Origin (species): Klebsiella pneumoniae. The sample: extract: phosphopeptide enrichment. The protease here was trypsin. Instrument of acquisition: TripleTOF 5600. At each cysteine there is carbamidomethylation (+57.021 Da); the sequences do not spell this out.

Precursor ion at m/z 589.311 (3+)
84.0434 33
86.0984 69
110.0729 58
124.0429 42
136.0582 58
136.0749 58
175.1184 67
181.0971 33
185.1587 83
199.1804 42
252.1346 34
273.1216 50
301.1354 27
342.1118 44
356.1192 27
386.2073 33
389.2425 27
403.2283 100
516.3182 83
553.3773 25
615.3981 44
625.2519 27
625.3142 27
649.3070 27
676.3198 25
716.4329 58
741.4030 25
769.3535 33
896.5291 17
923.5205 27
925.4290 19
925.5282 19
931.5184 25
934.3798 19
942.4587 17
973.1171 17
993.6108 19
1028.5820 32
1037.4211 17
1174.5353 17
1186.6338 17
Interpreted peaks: {"y1 +R": 175.1184, "y3 +ID": 403.2283, "y4 +L": 516.3182, "y6 +TV": 716.4329, "y9 +AGS": 931.5184, "y10 +P": 1028.5820, "y12 +SA": 1186.6338, "y2-NH3": 273.1216, "y3-NH3": 386.2073, "b6-H2O": 649.3070, "immonium L/I": 86.0984, "immonium Y": 136.0749}
ID: IVGM(+15.99)YSAPAGSTVLIDR
Probability: 90%
Modifications: oxidation on M4
Formula: C77H128N20O25S
Bonds covered: 7 of 16
Precursor neutral mass: 1764.911 Da